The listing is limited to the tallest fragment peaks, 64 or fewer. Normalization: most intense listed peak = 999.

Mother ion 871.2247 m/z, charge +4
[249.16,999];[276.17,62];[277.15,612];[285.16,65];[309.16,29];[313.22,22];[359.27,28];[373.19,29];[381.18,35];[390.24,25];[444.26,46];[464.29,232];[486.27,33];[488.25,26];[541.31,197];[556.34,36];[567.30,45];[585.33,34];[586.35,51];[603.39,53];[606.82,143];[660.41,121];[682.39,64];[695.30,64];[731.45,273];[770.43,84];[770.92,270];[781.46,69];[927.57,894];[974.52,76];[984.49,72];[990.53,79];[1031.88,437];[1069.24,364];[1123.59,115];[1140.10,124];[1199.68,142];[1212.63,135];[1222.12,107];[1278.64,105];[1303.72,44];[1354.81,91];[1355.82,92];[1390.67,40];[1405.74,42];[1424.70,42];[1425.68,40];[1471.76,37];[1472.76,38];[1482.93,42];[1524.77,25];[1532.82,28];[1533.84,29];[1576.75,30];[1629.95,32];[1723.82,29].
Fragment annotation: y3 at 359.27; y5 at 603.39; y6 at 660.41; y7 at 731.45; y9 at 927.57; y9(2+) at 464.29; y13 at 1354.81; y14 at 1482.93; y15 at 1629.95; y23(2+) at 1199.68; y25(2+) at 1303.72; y28(3+) at 974.52; y31(3+) at 1069.24; y32(3+) at 1123.59; b2 at 277.15; b3 at 390.24; b14 at 1424.70; b23-H2O(2+) at 1212.63; a2 at 249.16; int. FK at 276.17; int. IGN at 285.16; int. AKI at 313.22; int. AGPF at 373.19; y13 13C at 1355.82
Leading candidate: LYIGNLSDHAGPADLESVFKDAKIPVAGPFLVK
Confidence: good
Molecular formula: C162H253N39O46
Mass error: +1.1 ppm
Share of listed intensity explained: 65%
Bond coverage: 15 of 32
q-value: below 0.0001
Source protein: Insulin-like growth factor 2 mRNA-binding protein 3 (Igf2bp3, Q9CPN8)
Residues: 4-36
Taxon: Mus musculus
Neutral mass: 3480.870 Da

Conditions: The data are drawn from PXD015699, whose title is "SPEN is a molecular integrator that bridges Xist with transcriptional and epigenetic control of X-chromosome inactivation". Origin (species): Mus musculus. Sample details: material: nuclear extract; extract: GFP-trap immunoprecipitate. The digest was prepared with trypsin. Instrument: Q Exactive HF-X; fragmentation: HCD.